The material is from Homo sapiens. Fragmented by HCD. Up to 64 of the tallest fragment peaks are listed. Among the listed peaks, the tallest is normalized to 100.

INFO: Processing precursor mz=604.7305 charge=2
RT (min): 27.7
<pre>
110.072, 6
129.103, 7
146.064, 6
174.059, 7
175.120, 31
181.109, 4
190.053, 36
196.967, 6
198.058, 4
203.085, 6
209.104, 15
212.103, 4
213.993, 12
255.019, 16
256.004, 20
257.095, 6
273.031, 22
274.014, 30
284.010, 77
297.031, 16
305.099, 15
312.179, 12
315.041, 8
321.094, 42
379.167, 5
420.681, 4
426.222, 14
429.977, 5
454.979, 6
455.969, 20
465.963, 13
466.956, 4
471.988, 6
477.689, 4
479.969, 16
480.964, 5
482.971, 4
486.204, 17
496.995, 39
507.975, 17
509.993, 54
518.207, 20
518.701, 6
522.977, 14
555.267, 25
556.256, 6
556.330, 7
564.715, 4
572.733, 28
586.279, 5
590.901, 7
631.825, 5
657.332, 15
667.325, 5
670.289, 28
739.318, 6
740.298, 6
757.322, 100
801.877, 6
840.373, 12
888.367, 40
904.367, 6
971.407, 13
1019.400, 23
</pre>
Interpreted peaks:
m/z 175.120: y1 +R
m/z 312.179: y2 +H
m/z 426.222: y3 +N
m/z 555.267: y4 +E
m/z 670.289: y5 +D
m/z 757.322: y6 +S
m/z 379.167: y6^2
m/z 888.367: y7 +M
m/z 1019.400: y8 +M
m/z 190.053: b1 +[Acetyl]-M[Oxidation]
m/z 321.094: b2 +M
m/z 739.318: y6-18
m/z 740.298: y6-17
m/z 257.095: b2-64
m/z 572.733: p-64^2
m/z 110.072: H immonium
Proposed sequence: [Acetyl]-M[Oxidation]MMSDENHR, fair; else [Acetyl]-MM[Oxidation]MSDENHR, speculative
Positional isomers that this scan does not fully resolve.
From protein: DDB1- and CUL4-associated factor 15 (DCAF15, Q66K64) | Protein positions: 170-178 | Species: Homo sapiens